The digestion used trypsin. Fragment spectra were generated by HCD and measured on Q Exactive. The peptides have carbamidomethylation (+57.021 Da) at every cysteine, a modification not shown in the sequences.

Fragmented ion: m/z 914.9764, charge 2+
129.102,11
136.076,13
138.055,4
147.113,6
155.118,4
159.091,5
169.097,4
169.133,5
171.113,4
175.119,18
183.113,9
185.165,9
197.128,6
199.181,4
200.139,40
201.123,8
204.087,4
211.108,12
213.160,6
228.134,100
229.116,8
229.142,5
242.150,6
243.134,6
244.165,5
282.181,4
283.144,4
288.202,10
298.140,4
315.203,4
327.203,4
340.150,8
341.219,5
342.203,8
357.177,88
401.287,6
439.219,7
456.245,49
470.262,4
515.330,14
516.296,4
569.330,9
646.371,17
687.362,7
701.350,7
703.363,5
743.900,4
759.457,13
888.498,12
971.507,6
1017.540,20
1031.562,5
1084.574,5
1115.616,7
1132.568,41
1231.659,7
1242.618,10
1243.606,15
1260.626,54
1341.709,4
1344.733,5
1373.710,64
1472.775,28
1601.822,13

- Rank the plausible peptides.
  NLEVIQDEELMNLIR
Conf.: high, 99%

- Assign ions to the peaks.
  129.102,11 ?
136.076,13 ?
138.055,4 ?
147.113,6 ?
155.118,4 ?
159.091,5 ?
169.097,4 ?
169.133,5 ?
171.113,4 ?
175.119,18 y1
183.113,9 ?
185.165,9 VI-28 internal
197.128,6 ?
199.181,4 ?
200.139,40 a2
201.123,8 ?
204.087,4 ?
211.108,12 b2-17
213.160,6 VI internal
228.134,100 b2
229.116,8 ?
229.142,5 ?
242.150,6 IQ internal
243.134,6 LE internal
244.165,5 ?
282.181,4 ?
283.144,4 ?
288.202,10 y2
298.140,4 ?
315.203,4 ?
327.203,4 ?
340.150,8 b3-17
341.219,5 VIQ internal
342.203,8 LEV internal
357.177,88 b3
401.287,6 y3
439.219,7 b4-17
456.245,49 b4
470.262,4 EVIQ internal
515.330,14 y4
516.296,4 ?
569.330,9 b5
646.371,17 y5
687.362,7 y11^2
701.350,7 ?
703.363,5 ?
743.900,4 ?
759.457,13 y6
888.498,12 y7
971.507,6 ?
1017.540,20 y8
1031.562,5 ?
1084.574,5 ?
1115.616,7 ?
1132.568,41 y9
1231.659,7 ?
1242.618,10 y10-18
1243.606,15 y10-17
1260.626,54 y10
1341.709,4 ?
1344.733,5 ?
1373.710,64 y11
1472.775,28 y12
1601.822,13 y13